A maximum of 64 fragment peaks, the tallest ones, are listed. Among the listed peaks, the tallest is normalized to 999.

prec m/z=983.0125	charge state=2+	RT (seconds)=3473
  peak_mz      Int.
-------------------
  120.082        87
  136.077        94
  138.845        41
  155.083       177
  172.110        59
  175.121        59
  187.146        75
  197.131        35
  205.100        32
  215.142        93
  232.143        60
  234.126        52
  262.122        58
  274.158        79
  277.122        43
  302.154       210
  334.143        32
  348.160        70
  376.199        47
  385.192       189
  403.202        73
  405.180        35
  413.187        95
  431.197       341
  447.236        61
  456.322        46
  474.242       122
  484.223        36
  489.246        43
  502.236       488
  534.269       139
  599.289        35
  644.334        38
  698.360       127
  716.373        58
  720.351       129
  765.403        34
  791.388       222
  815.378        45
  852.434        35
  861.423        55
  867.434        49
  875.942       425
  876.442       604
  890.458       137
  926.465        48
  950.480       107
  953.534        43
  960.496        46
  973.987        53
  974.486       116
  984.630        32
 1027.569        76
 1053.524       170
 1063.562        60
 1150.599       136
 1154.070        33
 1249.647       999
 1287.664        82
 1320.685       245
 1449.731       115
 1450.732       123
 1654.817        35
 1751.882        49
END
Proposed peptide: LTPGFEAPVYVAWSASNR
Confidence: confident, 99%
Formula: C91H133N23O26
Matched intensity: 76%
Neutral mass: 1964.010 Da
Order not shown by the fragments: P3-F5, P8-V9, S16-N17
Labelled peaks: 175.12 y1, 376.20 y3, 447.24 y4, 534.27 y5, 720.35 y6, 791.39 y7, 890.46 y8, 1053.52 y9, 1249.65 y11, 1320.69 y12, 1449.73 y13, 875.94 y16(2+), 926.47 y17(2+), 215.14 b2, 716.37 b7, 867.43 y16-NH3(2+), 197.13 b2-H2O, 698.36 b7-H2O, 187.15 a2, 974.49 prec-NH3(2+), 155.08 PG internal, 205.10 GF internal, 277.12 FE internal, 302.15 PGF internal, 334.14 GFE internal, 348.16 FEA internal, 403.20 TPGF internal, 405.18 GFEA internal, 431.20 PGFE internal, 502.24 PGFEA internal, 599.29 PGFEAP internal, 120.08 imm. F, 136.08 imm. Y, 876.44 y16(2+) iso1, 1450.73 y13 iso1

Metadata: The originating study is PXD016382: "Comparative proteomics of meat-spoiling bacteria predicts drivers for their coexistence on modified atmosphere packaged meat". Sample details: material: bacterial cells; medium: meat simulation medium; time: exponential growth phase. The digestion used trypsin. Data were collected with HCD fragmentation on Q Exactive HF-X.